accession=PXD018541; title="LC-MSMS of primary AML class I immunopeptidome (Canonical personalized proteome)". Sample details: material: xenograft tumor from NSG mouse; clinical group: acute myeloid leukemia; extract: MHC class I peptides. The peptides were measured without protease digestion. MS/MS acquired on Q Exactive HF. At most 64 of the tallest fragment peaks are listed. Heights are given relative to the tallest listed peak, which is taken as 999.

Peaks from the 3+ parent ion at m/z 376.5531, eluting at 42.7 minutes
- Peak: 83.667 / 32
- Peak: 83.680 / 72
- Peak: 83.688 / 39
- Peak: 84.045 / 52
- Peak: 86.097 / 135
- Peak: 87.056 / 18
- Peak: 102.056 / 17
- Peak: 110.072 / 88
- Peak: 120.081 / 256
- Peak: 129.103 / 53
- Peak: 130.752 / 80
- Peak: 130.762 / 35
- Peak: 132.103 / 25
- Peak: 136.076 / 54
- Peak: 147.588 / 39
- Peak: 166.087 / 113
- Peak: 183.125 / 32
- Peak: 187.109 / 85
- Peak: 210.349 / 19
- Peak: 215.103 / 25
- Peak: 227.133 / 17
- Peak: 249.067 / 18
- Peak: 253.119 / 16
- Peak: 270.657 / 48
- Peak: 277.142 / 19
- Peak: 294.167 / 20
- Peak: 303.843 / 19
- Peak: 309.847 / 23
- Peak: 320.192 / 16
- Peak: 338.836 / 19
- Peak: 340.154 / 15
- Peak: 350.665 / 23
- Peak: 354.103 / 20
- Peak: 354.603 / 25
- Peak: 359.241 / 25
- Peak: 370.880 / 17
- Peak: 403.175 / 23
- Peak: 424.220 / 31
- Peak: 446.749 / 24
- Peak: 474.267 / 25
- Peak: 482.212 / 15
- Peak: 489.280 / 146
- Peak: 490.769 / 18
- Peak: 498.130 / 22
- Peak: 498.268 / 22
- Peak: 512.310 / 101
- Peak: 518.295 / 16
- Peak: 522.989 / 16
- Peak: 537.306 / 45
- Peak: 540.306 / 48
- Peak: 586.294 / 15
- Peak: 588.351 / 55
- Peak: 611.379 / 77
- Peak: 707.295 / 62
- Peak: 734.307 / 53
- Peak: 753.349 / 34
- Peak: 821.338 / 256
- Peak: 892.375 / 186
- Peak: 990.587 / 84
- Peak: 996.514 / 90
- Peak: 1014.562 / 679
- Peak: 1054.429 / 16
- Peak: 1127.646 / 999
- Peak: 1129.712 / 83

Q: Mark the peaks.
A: y1 +L = 132.103 | y4 +NRS = 489.280 | y5 +V = 588.351 | y8 +RVF = 990.587 | b2 +HR = 294.167 | b2++ = 147.588 | b4 +VF = 540.306 | b4++ = 270.657 | b5++ +V = 320.192 | b2-NH3 = 277.142 | b7-NH3++ = 446.749 | a4 = 512.310 | precursor-NH3+++ = 370.880 | precursor = 1127.646 | Imm-L/I = 86.097 | Imm-N = 87.056 | Imm-H = 110.072 | Imm-F = 120.081

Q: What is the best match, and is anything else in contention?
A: HRVFVNRSL
Confidence: very high, 99%

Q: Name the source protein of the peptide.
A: Cytosolic purine 5'-nucleotidase (NT5C2, P49902), residues 33 to 41.

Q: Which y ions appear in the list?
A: y1, y4, y5 and y8.

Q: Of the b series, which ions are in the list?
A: b2, b4 and b5.

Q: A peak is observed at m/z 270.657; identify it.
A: At m/z 270.657 the ion is b4++, which denotes the first 4 residues (HRVF), charge 2+.